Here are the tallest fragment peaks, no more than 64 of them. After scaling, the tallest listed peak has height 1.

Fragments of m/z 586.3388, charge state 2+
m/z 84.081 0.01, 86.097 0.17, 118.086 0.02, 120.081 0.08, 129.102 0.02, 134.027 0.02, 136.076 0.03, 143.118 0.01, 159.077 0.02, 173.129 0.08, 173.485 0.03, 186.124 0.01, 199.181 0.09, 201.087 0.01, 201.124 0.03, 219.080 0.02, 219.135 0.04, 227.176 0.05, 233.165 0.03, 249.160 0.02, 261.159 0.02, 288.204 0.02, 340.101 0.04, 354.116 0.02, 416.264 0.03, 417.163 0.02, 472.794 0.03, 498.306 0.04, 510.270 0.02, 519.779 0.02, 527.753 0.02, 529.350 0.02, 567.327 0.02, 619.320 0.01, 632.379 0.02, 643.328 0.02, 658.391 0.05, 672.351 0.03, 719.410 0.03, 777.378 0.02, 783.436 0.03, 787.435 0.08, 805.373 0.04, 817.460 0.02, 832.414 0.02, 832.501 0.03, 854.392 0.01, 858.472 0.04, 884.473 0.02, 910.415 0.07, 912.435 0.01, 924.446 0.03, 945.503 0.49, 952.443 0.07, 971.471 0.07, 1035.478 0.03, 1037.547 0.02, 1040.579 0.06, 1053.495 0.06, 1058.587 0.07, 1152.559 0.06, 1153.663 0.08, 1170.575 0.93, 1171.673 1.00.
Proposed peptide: ILSAEELQRL (prob. 0.99)
Modifications: none
Precursor mass error: +1.9 ppm
Bonds covered: 9 of 9
Taxon: Homo sapiens
Measured neutral mass: 1170.663 Da
Fragment matches:
| m/z | ion |
|---|---|
| 86.10 | Imm-L/I |
| 199.18 | a2+ |
| 227.18 | b2+ |
| 288.20 | y2+ |
| 416.26 | y3+ |
| 417.16 | SAEE internal |
| 529.35 | y4+ |
| 643.33 | b6+ |
| 658.39 | y5+ |
| 787.44 | y6+ |
| 858.47 | y7+ |
| 884.47 | b8+ |
| 945.50 | y8+ |
| 1040.58 | b9+ |
| 1058.59 | y9+ |
| 1171.67 | precursor+ |

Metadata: The biological material was derived from Homo sapiens. Experimental condition: run type: fraction series; strain: SK-N-MC expressing HLA-A*02:01; material: cells; health: Ewing sarcoma; treatment: untreated; extract: HLA class I peptides (bb7.2 immunoprecipitation); fraction: 3. There was no protease digestion in this experiment. These spectra were measured on Orbitrap Fusion.